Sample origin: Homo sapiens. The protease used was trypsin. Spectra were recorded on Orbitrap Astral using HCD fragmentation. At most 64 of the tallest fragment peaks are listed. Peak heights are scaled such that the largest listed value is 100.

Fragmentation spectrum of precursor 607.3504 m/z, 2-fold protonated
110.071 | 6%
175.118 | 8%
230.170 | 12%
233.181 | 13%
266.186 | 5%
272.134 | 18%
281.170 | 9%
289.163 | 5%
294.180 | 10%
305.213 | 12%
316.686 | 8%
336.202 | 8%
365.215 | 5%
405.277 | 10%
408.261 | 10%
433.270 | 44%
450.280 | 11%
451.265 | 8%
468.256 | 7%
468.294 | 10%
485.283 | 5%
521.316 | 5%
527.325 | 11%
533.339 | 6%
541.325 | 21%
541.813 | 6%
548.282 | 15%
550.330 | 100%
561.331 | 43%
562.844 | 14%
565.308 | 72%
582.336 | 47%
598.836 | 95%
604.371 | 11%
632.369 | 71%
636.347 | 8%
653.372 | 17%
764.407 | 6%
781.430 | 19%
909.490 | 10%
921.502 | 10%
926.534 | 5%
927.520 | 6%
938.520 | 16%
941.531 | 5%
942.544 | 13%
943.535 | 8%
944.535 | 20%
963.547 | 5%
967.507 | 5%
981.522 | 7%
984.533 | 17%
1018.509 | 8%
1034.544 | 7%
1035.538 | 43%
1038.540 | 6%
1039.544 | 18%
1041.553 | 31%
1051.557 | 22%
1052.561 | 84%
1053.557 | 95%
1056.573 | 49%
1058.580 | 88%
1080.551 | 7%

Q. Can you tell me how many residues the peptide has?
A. It contains 8 residues.

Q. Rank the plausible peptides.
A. [+304.2071]-QQAPPVRN
Reliability: confident, 99%

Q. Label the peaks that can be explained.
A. {"272.134": "y2-NH3", "289.163": "y2", "294.180": "internal PPV", "305.213": "whole tag", "365.215": "internal APPV", "405.277": "a1", "433.270": "b1", "450.280": "internal PPVR", "468.256": "y4-NH3", "485.283": "y4", "533.339": "a2", "541.325": "b7(2+)", "561.331": "b2", "565.308": "y5-NH3", "582.336": "y5", "598.836": "prec-NH3(2+)", "604.371": "a3", "632.369": "b3", "636.347": "y6-NH3", "653.372": "y6", "764.407": "y7-NH3", "781.430": "y7"}